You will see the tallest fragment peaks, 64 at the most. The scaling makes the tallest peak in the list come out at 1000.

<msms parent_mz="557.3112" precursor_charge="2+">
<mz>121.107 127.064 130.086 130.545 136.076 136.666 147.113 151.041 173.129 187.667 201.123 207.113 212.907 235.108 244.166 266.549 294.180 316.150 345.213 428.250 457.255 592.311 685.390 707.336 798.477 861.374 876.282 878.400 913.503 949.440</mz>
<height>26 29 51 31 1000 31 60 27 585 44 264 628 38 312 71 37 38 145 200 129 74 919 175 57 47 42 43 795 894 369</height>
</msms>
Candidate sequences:
- TVDIEKPSPK (0.99)
Mods: none | Elemental formula: C49H84N12O17 | Calculated mass: 1112.6077 Da | Bond coverage: 6 of 9 | Protein: Serine/arginine repetitive matrix protein 2-like (LOC113508830, A0A7E5X5N9) | Protein positions: 1227-1236 | Measured neutral mass: 1112.608 Da | Stretches of unproven order: T1-V2, E5-K6, P7-S8
Peak annotations:
ion	m/z
y1-NH3	130.086
y1	147.113
a2	173.129
b2	201.123
y2	244.166
b3	316.150
y4	428.250
y8++	457.255
y6	685.390
y7	798.477
y8	913.503

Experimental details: Species in the dataset: Spodoptera frugiperda and Trichoplusia ni. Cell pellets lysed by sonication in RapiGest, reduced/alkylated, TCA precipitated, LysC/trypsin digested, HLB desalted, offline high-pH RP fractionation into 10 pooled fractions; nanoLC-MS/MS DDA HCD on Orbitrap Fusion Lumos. Conditions of this sample: strain: High Five; material: cells; extract: tryptic peptides, high pH reversed-phase prefractionated; method: MaxQuant Andromeda peak list, HCD FTMS. The digesting enzyme was trypsin. Charge deconvolution was applied to those fragments whose charge was readable.